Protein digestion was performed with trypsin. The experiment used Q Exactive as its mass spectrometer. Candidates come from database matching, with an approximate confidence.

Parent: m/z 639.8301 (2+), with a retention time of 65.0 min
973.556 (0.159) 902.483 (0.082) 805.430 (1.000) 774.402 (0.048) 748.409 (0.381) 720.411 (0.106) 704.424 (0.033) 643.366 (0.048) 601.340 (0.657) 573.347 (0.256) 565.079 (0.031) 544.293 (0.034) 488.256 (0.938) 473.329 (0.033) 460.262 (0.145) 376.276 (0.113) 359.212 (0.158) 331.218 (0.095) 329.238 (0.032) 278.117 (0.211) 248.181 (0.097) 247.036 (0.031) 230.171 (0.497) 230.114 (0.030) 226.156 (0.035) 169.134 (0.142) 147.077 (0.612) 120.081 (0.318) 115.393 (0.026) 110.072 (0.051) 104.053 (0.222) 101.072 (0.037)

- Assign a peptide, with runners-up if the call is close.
  #1 (tmt)-EEIFGPVMQ [99%]

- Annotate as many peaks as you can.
  * 805.430 = b5
* 488.256 = b2
* 601.340 = b3
* 147.077 = y1
* 230.171 = intact tag
* 748.409 = b4
* 120.081 = imm(F)
* 573.347 = a3
* 104.053 = imm(M)
* 278.117 = y2
* 359.212 = b1
* 460.262 = a2
* 720.411 = a4
* 331.218 = a1
* 902.483 = b6
* 101.072 = imm(Q)

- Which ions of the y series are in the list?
  y1 and y2.

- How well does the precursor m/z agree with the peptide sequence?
  Compared with the calculated m/z (639.8337), the error amounts to -5.6 ppm.

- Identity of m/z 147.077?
  m/z 147.077 is assigned as y1, that is, the last residue (Q), charge 1+.